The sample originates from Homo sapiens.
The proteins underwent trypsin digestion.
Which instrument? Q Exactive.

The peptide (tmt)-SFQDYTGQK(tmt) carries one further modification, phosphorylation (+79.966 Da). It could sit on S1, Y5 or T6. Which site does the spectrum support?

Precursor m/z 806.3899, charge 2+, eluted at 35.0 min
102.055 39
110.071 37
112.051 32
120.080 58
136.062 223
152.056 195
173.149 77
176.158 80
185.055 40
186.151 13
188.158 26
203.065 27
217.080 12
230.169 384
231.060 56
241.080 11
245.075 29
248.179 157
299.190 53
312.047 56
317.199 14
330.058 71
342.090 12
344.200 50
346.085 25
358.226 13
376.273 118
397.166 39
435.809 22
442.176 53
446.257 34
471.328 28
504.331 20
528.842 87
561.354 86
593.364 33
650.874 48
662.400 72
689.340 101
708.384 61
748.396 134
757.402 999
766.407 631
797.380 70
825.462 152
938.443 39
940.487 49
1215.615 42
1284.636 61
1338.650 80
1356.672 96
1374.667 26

S1 accounts for y5 at 825.462, y6 at 940.487 and y8 at 1215.615, which Y5 cannot do. A modification at S1 accounts for y4 at 662.400, y5 at 825.462 and y6 at 940.487, whereas one at T6 does not. The location is S1: (tmt)-S(ph)FQDYTGQK(tmt).

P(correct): 0.99
Ion assignments: 757.402 [p-H3PO4++], 230.169 [whole tag], 825.462 [y5], 376.273 [y1], 689.340 [b4-H3PO4], 561.354 [y3], 662.400 [y4], 797.380 [p-H2O++], 120.080 [imm. F], 940.487 [y6], 1215.615 [y8], 397.166 [b1], 446.257 [b2-H3PO4], 504.331 [y2]